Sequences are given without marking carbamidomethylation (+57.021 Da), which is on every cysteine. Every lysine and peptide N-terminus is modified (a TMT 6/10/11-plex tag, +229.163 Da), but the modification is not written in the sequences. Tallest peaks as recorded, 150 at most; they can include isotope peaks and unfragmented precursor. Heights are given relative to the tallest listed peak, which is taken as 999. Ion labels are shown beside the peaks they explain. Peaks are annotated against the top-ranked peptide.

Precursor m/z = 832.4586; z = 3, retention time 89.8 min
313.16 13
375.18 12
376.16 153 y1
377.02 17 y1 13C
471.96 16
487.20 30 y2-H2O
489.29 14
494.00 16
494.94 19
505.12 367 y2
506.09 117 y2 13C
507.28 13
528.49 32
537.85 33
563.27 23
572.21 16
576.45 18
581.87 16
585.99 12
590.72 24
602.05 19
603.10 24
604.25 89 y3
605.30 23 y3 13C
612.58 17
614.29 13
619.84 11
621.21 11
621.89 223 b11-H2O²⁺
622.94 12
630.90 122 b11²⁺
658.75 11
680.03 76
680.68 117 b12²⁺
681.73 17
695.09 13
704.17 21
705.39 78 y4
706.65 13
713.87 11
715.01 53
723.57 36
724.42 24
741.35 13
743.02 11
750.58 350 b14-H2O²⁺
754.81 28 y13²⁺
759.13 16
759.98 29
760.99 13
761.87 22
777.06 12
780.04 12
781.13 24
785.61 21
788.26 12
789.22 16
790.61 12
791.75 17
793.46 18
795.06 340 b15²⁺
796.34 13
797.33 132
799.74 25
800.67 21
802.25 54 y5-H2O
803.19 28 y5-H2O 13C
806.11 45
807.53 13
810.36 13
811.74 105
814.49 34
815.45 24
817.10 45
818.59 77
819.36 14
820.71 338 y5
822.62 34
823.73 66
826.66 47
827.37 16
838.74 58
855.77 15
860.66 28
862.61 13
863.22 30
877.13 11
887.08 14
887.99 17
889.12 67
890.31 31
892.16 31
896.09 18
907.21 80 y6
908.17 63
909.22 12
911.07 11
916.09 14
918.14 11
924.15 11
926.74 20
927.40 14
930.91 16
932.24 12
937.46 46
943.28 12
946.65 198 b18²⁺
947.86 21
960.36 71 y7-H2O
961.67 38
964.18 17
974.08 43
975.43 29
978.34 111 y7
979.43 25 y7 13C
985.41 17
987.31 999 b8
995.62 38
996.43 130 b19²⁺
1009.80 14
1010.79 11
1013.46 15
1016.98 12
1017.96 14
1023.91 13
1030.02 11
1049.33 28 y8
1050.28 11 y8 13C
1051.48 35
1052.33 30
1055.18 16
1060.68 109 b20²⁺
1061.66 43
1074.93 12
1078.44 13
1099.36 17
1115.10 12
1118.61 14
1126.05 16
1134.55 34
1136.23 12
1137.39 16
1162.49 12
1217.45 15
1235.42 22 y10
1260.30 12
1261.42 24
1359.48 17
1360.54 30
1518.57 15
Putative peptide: ISTATNAVSSVVSAASDTVEK (0.99)
Modifications: only the fixed ones; Formula: C100[13C]8H185N25[15N]2O39; Calculated monoisotopic mass: 2494.3532 Da; Error: +0.3 ppm; Share of listed intensity explained: 60%; Bond coverage: 11 of 20; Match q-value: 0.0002; Species: Mus musculus; Observed mass: 2494.354 Da; Order not shown by the fragments: I1-V8, S9-V11

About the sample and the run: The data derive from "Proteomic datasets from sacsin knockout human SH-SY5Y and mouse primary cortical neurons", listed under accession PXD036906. The biological source of the sample is Mus musculus. Protein digestion was performed with trypsin. Spectra were acquired by CID fragmentation. Fragment masses are of low resolution, good to about 0.5 m/z.